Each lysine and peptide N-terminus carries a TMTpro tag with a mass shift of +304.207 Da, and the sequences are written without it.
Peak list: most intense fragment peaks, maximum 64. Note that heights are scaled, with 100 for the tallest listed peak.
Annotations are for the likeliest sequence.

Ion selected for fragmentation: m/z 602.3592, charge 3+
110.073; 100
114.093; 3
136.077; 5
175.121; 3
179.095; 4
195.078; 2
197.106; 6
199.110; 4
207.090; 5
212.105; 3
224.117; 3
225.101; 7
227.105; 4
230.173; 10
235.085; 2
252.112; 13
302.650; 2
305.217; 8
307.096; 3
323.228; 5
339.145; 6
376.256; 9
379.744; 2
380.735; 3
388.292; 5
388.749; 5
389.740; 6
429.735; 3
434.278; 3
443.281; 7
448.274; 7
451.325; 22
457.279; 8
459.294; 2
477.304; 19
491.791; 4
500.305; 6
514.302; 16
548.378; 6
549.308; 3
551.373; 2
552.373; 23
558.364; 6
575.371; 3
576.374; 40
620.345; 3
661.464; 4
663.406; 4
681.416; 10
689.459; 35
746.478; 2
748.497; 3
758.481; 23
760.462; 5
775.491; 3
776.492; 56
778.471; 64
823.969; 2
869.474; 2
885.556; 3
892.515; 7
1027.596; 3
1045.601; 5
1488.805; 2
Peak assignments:
y1+ +K	451.33
y2+ +T	552.37
y3+ +E	681.42
y4+ +P	778.47
y4++	389.74
y5+ +N	892.52
b1+ +A	376.26
b2+ +T	477.30
b3+ +V	576.37
b4+ +I	689.46
b5+ +S	776.49
b6++ +H	457.28
b7+ +N	1027.60
b7++	514.30
y3-H2O+	663.41
y4-H2O+	760.46
y4-H2O++	380.74
b2-H2O+	459.29
b3-H2O+	558.36
b5-H2O+	758.48
b6-H2O++	448.27
a3+	548.38
a4+	661.46
a5+	748.50
internal-SH-CO	197.11
internal-PE-CO	199.11
internal-SH-H2O	207.09
internal-NP	212.11
internal-HN-CO	224.12
internal-SH	225.10
internal-PE	227.11
internal-HN	252.11
internal-SHN	339.15
immonium H	110.07
tag ion	305.22
Proposed sequence: ATVISHNPETK (almost certain)
Mods: only the fixed ones | Monoisotopic mass: 1804.0340 Da | Error: +12.1 ppm | Backbone bonds with an ion: 10 of 10 | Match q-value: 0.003 | Observed mass: 1804.056 Da | Specificity: one end was not made by the enzyme | Stretches of unproven order: none

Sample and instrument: Sample species: Mus musculus. Recorded for this sample: material: whole brain. Peptides were generated by digestion with trypsin. Fragmentation by HCD; spectra measured on Q Exactive HF-X.